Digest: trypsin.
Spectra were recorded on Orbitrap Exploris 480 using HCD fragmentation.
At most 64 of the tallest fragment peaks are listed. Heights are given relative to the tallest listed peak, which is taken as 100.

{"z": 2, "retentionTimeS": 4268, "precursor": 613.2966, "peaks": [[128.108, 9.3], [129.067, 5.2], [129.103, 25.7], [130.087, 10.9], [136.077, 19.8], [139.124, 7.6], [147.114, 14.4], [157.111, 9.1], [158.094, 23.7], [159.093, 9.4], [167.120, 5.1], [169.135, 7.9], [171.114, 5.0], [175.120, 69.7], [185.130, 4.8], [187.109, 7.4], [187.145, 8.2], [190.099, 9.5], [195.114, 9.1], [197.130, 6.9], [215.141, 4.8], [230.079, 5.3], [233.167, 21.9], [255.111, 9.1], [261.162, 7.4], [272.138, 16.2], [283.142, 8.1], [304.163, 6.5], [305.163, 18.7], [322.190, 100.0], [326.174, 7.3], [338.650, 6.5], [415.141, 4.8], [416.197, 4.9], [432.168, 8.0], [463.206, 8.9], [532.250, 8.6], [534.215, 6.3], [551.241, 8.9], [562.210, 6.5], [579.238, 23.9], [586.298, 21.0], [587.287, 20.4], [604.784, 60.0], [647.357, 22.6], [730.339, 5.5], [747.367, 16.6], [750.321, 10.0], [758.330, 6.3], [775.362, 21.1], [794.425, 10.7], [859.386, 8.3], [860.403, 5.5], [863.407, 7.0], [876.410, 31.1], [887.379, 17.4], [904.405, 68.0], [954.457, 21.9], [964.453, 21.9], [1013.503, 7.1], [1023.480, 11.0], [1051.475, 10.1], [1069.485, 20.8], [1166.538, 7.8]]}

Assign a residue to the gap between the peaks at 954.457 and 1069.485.
Measured gap 115.028 versus residue mass 115.027: a match to aspartate (D).

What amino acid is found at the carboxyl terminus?
Arginine, i.e. R.

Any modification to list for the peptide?
Yes. Modification entry: carbamidomethylation on C3.

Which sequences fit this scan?
1) RDC[Carbamidomethyl]FPVEFR | 99%

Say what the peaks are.
y1 = 175.120, y2 = 322.190, y5 = 647.357, y6 = 794.425, y7 = 954.457, y8 = 1069.485, b2 = 272.138, b3 = 432.168, b4 = 579.238, b5(2+) = 338.650, b6 = 775.362, b7 = 904.405, b8 = 1051.475, y1-H2O = 157.111, y1-NH3 = 158.094, y2-NH3 = 305.163, b2-NH3 = 255.111, b3-NH3 = 415.141, b4-NH3 = 562.210, b6-NH3 = 758.330, b7-NH3 = 887.379, a4 = 551.241, a6 = 747.367, a7 = 876.410, a8 = 1023.480, parent-NH3(2+) = 604.784, PV-CO internal = 169.135, PV internal = 197.130, PVE internal = 326.174

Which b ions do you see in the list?
b2, b3, b4, b5, b6, b7 and b8.